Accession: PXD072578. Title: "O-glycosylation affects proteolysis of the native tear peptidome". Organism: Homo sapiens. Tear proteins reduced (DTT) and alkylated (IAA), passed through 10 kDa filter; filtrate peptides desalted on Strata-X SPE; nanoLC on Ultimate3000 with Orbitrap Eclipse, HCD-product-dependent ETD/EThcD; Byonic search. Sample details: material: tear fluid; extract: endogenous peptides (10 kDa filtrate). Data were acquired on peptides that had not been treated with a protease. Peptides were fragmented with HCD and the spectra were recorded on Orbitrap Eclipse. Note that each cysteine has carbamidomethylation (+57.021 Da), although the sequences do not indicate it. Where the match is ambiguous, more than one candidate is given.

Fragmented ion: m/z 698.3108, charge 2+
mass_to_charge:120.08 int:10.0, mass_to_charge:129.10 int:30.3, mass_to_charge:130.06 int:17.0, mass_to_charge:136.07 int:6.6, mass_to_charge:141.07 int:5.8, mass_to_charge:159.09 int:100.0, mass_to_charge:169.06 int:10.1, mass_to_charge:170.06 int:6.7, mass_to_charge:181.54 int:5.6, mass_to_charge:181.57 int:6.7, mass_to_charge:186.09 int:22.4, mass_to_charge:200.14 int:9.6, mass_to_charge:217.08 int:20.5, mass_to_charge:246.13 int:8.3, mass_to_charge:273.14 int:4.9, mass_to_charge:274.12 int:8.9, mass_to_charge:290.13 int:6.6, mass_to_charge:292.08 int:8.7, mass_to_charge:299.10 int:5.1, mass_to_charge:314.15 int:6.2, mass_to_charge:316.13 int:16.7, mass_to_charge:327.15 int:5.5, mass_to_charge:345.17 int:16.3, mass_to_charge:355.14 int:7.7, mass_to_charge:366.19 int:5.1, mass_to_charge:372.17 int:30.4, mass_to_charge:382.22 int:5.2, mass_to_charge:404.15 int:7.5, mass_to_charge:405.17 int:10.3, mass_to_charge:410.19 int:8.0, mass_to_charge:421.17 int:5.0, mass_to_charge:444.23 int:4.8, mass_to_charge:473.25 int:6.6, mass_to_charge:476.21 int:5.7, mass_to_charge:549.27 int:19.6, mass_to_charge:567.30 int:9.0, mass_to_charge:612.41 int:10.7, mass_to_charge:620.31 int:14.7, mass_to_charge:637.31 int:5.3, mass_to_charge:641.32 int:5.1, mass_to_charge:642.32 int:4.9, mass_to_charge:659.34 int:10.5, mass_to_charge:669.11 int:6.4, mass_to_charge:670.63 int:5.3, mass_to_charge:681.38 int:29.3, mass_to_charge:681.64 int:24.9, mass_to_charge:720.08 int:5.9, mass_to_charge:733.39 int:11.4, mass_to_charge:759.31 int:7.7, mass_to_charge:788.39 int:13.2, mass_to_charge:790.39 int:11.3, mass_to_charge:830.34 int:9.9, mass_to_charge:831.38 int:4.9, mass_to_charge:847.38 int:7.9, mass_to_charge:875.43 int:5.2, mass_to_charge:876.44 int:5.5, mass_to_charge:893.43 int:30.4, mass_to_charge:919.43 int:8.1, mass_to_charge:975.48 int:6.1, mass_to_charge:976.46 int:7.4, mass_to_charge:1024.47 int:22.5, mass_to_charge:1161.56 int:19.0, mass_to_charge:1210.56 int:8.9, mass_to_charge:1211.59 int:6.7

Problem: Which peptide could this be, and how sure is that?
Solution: ANWMCLAKWES 99%

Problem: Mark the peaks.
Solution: 421.17 = y3 +WES, 549.27 = y4 +K, 620.31 = y5 +A, 733.39 = y6 +L, 893.43 = y7 +C, 1024.47 = y8 +M, 1210.56 = y9 +W, 186.09 = b2 +AN, 372.17 = b3 +W, 847.38 = b7, 975.48 = b8 +K, 1161.56 = b9 +W, 217.08 = y2-H2O, 875.43 = y7-H2O, 169.06 = b2-NH3, 355.14 = b3-NH3, 759.31 = b6-NH3, 830.34 = b7-NH3, 274.12 = internal-CL, 316.13 = internal-WE, 345.17 = internal-CLA, 405.17 = internal-MCL, 159.09 = imm. W

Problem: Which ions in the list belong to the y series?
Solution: y3, y4, y5, y6, y7, y8 and y9.

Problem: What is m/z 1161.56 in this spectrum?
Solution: The peak at m/z 1161.56 is b9: the first 9 residues (ANWMCLAKW), charge 1+.

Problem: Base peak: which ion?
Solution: m/z 159.09 is assigned as imm. W, that is, the immonium ion of tryptophan.

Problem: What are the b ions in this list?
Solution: b2, b3, b7, b8 and b9.